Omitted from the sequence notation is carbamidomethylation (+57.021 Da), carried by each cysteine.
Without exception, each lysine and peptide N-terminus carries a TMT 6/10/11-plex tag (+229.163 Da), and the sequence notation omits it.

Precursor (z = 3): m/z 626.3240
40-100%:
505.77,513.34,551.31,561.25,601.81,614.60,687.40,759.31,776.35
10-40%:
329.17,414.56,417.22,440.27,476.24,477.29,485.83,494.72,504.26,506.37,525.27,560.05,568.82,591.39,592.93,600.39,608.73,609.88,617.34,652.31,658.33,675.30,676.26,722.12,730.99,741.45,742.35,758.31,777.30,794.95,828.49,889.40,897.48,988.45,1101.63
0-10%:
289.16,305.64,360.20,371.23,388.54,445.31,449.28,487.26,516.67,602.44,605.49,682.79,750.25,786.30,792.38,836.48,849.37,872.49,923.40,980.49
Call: AVIPMSCITNGSGANR
How sure: 99%
Modified residues: only the fixed ones
Elemental formula: C74[13C]4H134N23[15N]O25S2
Bond coverage: 11 of 15
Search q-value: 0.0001
Precursor neutral mass: 1875.950 Da
Residues whose order the peaks leave open: A1-I3, P4-M5, N15-R16
What each peak is:
289.16 → y2+
360.20 → y3+
417.22 → y4+
445.31 → y9++
487.26 → y5-NH3+
504.26 → y5+
513.34 → b3+
525.27 → y10++
551.31 → b8++
561.25 → y6+
568.82 → y11++
592.93 → b9-H2O++
601.81 → b9++
658.33 → y7-NH3+
675.30 → y7+
676.26 → y7+ M+1
682.79 → y13++
687.40 → b11++
741.45 → b5+
742.35 → b5+ M+1
759.31 → b13++
776.35 → y8+
777.30 → y8+ M+1
794.95 → b14++
828.49 → b6+
889.40 → y9+
988.45 → b7+
1101.63 → b8+

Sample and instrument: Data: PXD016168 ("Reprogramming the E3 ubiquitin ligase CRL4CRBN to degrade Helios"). The material is from Homo sapiens. The protease used was trypsin. Fragmentation by CID; spectra measured on Orbitrap Fusion Lumos. Low-resolution MS/MS; allow 0.5 m/z on fragment masses.